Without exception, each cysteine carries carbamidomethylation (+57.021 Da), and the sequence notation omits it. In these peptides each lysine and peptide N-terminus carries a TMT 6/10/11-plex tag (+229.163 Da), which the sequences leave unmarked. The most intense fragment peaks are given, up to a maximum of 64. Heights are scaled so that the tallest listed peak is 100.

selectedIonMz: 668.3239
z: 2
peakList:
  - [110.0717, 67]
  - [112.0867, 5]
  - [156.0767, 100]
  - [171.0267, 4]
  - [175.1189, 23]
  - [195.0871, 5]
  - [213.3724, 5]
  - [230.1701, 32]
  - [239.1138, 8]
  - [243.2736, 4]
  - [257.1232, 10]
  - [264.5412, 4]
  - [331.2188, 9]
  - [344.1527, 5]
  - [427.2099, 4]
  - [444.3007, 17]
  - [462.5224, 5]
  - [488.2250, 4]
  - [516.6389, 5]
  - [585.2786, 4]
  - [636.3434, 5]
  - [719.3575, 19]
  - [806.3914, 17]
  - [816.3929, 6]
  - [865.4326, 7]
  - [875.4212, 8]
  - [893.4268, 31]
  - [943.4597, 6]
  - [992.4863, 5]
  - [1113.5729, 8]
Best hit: TICDSSVSTH, very high
Formula: C51[13C]4H91N14[15N]O21S | Share of listed intensity explained: 76% | Backbone bonds with an ion: 8 of 9 | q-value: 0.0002 | Protein's organism: Homo sapiens | Residues the ladder does not order: C3-D4
Peaks accounted for:
* 110.0717 = imm H
* 156.0767 = y1
* 230.1701 = tag ion
* 239.1138 = y2-H2O
* 257.1232 = y2
* 331.2188 = b1
* 344.1527 = y3
* 444.3007 = b2
* 719.3575 = b4
* 806.3914 = b5
* 875.4212 = b6-H2O
* 893.4268 = b6
* 992.4863 = b7

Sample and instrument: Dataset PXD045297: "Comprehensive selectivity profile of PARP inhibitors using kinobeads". This sample is of Homo sapiens origin. Kinobeads competition pull-down with PARP inhibitors (olaparib, talazoparib, niraparib) in a lysate mix of human cell lines and placenta, in a 9-point dose-response with TMT quantification. The aim is to find kinase off-targets of each inhibitor. Recorded for this sample: material: lysate mix of HEK293, K-562, HepG2 cells and placenta; method: kinobeads pull-down, TMT labelled. Digestion of the proteins employed trypsin.